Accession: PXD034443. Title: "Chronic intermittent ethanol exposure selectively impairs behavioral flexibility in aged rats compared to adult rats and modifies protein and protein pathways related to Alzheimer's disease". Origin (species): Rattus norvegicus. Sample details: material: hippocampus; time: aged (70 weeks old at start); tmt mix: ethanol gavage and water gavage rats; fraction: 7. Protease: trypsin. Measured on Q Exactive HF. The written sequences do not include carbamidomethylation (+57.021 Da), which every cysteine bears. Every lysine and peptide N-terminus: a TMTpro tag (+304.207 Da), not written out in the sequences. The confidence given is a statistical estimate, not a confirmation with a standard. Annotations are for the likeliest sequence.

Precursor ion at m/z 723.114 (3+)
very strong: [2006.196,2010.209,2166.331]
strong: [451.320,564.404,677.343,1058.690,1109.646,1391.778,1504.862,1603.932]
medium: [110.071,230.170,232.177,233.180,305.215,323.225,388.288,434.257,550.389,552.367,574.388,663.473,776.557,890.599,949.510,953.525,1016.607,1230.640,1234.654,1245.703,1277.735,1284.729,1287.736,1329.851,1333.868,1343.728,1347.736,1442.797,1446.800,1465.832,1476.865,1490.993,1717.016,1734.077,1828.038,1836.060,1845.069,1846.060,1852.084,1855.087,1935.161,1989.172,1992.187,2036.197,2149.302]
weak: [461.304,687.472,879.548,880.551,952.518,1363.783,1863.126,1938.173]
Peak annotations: 451.320 (y1 +K), 564.404 (y2 +L), 663.473 (y3 +V), 776.557 (y4 +L), 890.599 (y5 +N), 1058.690 (y7 +PA), 1490.993 (y8 +K), 1734.077 (y10 +QD), 434.257 (b1 +E), 677.343 (b3 +QD), 1109.646 (b4 +K), 1277.735 (b6 +PA), 1391.778 (b7 +N), 1504.862 (b8 +L), 1603.932 (b9 +V), 1717.016 (b10 +L), 1363.783 (a7), 1476.865 (a8), 305.215 (cleaved tag)
Suggested sequence: EQDKPANLVLK
Certainty: very strong
Lower-ranked matches: none found
Modifications: only the fixed ones; Explained intensity: 38%; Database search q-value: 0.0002; Protein match: Peptidyl-prolyl cis-trans isomerase (Ppil4, D4AEG3); Residues: 342-352; Species: Rattus norvegicus; Measured neutral mass: 2166.320 Da; Residues the ladder does not order: Q2-D3, P5-A6